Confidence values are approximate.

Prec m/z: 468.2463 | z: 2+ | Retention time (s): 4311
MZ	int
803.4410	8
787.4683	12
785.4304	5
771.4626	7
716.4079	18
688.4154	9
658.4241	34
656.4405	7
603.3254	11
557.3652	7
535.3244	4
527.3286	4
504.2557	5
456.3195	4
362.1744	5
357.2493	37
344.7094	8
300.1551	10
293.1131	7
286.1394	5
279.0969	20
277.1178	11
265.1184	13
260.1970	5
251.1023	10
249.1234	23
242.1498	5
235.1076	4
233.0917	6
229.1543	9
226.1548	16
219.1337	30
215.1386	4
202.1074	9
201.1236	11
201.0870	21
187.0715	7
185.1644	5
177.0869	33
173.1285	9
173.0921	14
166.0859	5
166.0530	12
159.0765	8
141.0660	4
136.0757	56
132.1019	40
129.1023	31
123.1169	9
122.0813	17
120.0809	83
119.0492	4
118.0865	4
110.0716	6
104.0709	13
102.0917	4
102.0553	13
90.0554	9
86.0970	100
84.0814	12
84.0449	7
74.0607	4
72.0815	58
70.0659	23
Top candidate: AEVIQAFSA
Probability correct: 90%
Runners-up: none in contention
Molecular formula: C42H66N10O14 | Theoretical neutral mass: 934.4760 Da | Precursor mass error: +2.2 ppm | Bonds covered: 4 of 8 | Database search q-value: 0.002 | Protein's organism: Homo sapiens | Measured neutral mass: 934.478 Da | Order not fixed by the main ion series: A1-E2, I4-F7
Interpreted peaks:
immonium V	72.0815
immonium E-H2O	84.0449
immonium L/I	86.0970
y1	90.0554
immonium E	102.0553
immonium F	120.0809
y2-H2O	159.0765
a2	173.0921
y2	177.0869
b2	201.0870
b3	300.1551
Another precursor seems to contribute: FEARVISL [z=2] - y1 132.1019, y2 219.1337, b2 277.1178, b4 504.2557, b5 603.3254, y6 658.4241, b6 716.4079, y7 787.4683, b7 803.4410

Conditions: The sample analysed here came from Homo sapiens. Conditions of this sample: strain: HMy2.C1R transfected with HLA-B*40:02; material: B lymphoblastoid cells; extract: HLA class I-bound peptides (W6/32 immunoaffinity, acid elution). Peptides analyzed as is, no protease digest. Instrument and fragmentation method: Q Exactive, HCD.